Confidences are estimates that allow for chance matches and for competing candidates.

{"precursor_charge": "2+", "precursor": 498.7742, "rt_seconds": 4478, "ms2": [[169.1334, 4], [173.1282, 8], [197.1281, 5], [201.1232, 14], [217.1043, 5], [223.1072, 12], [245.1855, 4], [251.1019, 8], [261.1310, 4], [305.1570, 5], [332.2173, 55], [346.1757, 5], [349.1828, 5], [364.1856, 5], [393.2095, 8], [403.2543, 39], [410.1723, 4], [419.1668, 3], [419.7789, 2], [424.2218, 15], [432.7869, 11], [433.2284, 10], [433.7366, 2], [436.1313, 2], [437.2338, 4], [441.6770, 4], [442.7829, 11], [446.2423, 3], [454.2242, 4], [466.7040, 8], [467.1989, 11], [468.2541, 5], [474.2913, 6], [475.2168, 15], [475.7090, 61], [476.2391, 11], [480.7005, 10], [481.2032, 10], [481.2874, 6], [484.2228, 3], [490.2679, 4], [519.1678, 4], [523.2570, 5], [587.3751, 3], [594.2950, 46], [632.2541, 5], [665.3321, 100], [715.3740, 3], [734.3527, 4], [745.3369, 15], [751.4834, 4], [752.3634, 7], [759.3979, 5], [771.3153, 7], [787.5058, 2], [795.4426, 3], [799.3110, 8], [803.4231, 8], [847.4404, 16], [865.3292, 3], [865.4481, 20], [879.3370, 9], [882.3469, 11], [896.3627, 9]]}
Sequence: VYM[Oxidation]LAASLL, 0.99
Modified residues: oxidation on M3
Chemical formula: C46H77N9O13S
Monoisotopic mass: 995.5362 Da
Mass error: -2.3 ppm
Explained intensity: 47%
Cleavages seen: 6 of 8
Protein's organism: Homo sapiens
Neutral mass: 995.534 Da
Residues whose order the peaks leave open: V1-M3
What each peak is: 245.1855: y2 +LL; 332.2173: y3 +S; 403.2543: y4 +A; 474.2913: y5 +A; 587.3751: y6 +L; 410.1723: b3 +VYM[Oxidation]; 523.2570: b4 +L; 594.2950: b5 +A; 665.3321: b6 +A; 752.3634: b7 +S; 865.4481: b8 +L; 346.1757: b3-CH4SO; 734.3527: b7-H2O; 847.4404: b8-H2O; 173.1282: int SL-CO; 201.1232: int SL

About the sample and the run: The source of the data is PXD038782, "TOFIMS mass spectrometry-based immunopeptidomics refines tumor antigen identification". The sample comes from Homo sapiens. Sample conditions: extract: HLA ligand immunoaffinity purification; method: Orbitrap Fusion Lumos DDA. The samples were not digested with a protease. Fragmentation mode: CID.